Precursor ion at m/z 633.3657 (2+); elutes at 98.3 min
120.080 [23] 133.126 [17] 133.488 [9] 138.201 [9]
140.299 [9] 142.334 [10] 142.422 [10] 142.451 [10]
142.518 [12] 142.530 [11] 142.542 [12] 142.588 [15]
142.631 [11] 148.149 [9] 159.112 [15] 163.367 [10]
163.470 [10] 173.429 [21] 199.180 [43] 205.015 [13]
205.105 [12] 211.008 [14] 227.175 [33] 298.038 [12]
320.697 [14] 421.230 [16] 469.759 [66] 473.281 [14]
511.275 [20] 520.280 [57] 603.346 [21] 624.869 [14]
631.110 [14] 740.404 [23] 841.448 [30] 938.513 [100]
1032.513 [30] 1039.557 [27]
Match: LLTPTHSFLAR[+10.0083]
Certainty: 0.99
Modifications: a heavy SILAC label on R11 | Error: +0.1 ppm | Intensity explained: 58% | Bond coverage: 5 of 10 | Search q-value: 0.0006 | Protein match: Ensconsin (MAP7, Q14244) | Protein's organism: Homo sapiens | Measured neutral mass: 1264.717 Da | Residues the ladder does not order: S7-R11
Fragment ions:
120.080 imm. F
199.180 a2
227.175 b2
421.230 y7²⁺
469.759 y8²⁺
511.275 y9-H2O²⁺
520.280 y9²⁺
603.346 y5
740.404 y6
841.448 y7
938.513 y8
1039.557 y9

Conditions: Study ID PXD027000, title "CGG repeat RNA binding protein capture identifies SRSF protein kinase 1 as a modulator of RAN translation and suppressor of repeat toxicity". The analysed material came from Homo sapiens. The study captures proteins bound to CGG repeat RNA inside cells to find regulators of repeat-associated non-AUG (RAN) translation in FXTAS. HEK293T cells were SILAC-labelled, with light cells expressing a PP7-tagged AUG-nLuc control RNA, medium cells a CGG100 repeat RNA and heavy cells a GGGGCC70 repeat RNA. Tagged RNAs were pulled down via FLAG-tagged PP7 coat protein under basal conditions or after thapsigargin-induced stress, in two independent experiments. Sample details: strain: HEK293T; material: cells; extract: FLAG pull-down of PP7-tagged RNA. The digesting enzyme was trypsin. Instrument: Orbitrap Fusion; fragmentation: HCD.